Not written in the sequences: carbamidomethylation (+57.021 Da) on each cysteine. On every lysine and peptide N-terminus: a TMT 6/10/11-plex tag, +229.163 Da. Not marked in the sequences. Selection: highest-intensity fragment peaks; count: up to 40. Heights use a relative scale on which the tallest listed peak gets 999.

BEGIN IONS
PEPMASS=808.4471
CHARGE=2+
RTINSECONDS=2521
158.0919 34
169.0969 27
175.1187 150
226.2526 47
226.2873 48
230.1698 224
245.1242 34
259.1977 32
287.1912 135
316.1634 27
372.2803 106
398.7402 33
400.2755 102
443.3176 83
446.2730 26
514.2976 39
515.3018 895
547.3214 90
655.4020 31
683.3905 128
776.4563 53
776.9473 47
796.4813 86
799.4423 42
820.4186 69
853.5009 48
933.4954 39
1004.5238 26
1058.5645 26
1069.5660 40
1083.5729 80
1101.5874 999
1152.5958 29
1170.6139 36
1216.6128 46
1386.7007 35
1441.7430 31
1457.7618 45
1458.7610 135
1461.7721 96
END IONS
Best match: GLDPALGSETLASR
P(correct): 99%
Close rivals: none
PTMs: only the fixed ones
Molecular formula: C66[13C]4H119N18[15N]O24
Calculated mass: 1614.8780 Da
Share of listed intensity explained: 83%
Backbone bonds with an ion: 10 of 13
Protein match: Small kinetochore-associated protein (KNSTRN, Q9Y448)
Protein positions: 225-238
Organism: Homo sapiens
Measured neutral mass: 1614.880 Da
Order not fixed by the main ion series: S8-E9, L11-S13
Interpreted peaks:
  175.1187 y1
  446.2730 y4
  547.3214 y5
  820.4186 y8
  933.4954 y9
  1004.5238 y10
  1101.5874 y11
  1216.6128 y12
  287.1912 b1
  400.2755 b2
  515.3018 b3
  683.3905 b5
  796.4813 b6
  853.5009 b7
  1069.5660 b9
  1170.6139 b10
  158.0919 y1-NH3
  245.1242 y2-NH3
  316.1634 y3-NH3
  1083.5729 y11-H2O
  1152.5958 b10-H2O
  259.1977 a1
  372.2803 a2
  799.4423 parent-H2O^2+
  169.0969 internal-PA
  230.1698 tag ion

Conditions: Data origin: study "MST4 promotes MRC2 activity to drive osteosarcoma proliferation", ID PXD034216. Sampled organism(s): Homo sapiens. Experimental condition: strain: SaOS-2; material: osteosarcoma cells; tmt mix: MST4 overexpression and empty vector control, three replicates each. The proteins had been digested by trypsin. Acquisition: HCD on Orbitrap Fusion.